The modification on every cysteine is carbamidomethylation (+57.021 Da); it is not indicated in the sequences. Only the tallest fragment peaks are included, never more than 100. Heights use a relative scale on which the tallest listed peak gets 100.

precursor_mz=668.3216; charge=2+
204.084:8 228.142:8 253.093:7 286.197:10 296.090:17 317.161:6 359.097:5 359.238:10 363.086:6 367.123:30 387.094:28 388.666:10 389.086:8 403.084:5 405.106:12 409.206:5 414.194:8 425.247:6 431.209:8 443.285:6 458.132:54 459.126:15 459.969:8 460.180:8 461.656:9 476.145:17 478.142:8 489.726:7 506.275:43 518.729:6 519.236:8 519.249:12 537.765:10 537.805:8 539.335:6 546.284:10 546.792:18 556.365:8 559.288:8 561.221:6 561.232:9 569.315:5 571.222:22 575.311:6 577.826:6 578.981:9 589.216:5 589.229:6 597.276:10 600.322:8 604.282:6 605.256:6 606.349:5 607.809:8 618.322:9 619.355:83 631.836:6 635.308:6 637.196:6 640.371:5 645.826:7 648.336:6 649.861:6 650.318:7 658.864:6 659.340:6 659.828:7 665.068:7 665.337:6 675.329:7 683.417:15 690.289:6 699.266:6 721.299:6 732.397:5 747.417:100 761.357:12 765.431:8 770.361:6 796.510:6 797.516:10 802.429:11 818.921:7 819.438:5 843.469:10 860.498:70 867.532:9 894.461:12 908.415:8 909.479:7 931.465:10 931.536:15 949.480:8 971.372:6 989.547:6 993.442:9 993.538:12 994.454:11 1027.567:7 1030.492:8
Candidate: EDCALQLM(+15.99)LAR, 99%
Chemical formula: C54H94N16O19S2
Theoretical neutral mass: 1334.6323 Da
Error: -2.7 ppm
Intensity explained: 46%
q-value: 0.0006
Organism: Homo sapiens
Order not fixed by the main ion series: E1-D2, L9-R11
Interpreted peaks: 359.238 [y3], 387.094 [b3-H2O], 405.106 [b3], 458.132 [b4-H2O], 476.145 [b4], 506.275 [y4], 537.765 [y9-NH3 2+], 546.284 [y9 2+], 561.232 [a5], 571.222 [b5-H2O], 589.229 [b5], 619.355 [y5], 683.417 [y6-CH4SO], 699.266 [b6-H2O], 747.417 [y6], 843.469 [y7-NH3], 860.498 [y7], 867.532 [y8-CH4SO], 931.536 [y8], 1027.567 [y9-CH4SO]

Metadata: Material from Homo sapiens was analysed. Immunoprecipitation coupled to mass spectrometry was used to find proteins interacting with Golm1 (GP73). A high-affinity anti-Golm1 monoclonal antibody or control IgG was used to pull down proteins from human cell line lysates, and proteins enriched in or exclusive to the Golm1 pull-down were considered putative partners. Experimental condition: strain: HIEC-6; treatment: control IgG pull-down; extract: immunoprecipitation. Proteins were proteolysed with trypsin. The spectra were recorded on Bruker Daltonics timsTOF series.